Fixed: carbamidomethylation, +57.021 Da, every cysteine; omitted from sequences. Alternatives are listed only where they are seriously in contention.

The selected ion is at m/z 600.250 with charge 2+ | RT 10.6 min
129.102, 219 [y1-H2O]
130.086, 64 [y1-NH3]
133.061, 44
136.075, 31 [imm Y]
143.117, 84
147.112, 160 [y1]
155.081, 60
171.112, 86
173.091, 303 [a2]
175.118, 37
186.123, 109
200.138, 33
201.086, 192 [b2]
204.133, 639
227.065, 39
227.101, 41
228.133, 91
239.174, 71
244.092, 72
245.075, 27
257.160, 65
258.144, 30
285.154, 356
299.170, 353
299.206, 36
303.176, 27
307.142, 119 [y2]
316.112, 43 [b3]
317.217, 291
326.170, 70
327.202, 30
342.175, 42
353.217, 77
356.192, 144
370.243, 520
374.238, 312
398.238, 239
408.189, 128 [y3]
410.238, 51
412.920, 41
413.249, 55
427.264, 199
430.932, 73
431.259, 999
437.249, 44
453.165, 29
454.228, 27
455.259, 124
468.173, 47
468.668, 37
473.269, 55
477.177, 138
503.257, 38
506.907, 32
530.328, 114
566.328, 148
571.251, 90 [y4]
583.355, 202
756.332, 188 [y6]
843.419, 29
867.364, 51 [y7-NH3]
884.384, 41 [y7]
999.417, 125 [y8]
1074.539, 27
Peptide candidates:
1) AEDQGQYTCK [0.99]
Modified residues: only the fixed ones; Molecular formula: C48H74N14O20S; Theoretical neutral mass: 1198.4925 Da; Explained intensity: 21%; Bond coverage: 7 of 9; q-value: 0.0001; Precursor neutral mass: 1198.485 Da

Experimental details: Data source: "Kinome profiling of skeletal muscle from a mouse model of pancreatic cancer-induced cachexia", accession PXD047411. The sample is from Mus musculus. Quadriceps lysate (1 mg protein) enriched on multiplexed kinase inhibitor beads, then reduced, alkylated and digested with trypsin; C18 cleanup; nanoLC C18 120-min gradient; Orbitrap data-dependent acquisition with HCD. Conditions of this sample: strain: C57BL/6J; material: quadriceps muscle; extract: multiplexed kinase inhibitor bead enrichment. Digestion of the proteins employed trypsin. Instrument: Q Exactive HF; fragmentation: HCD.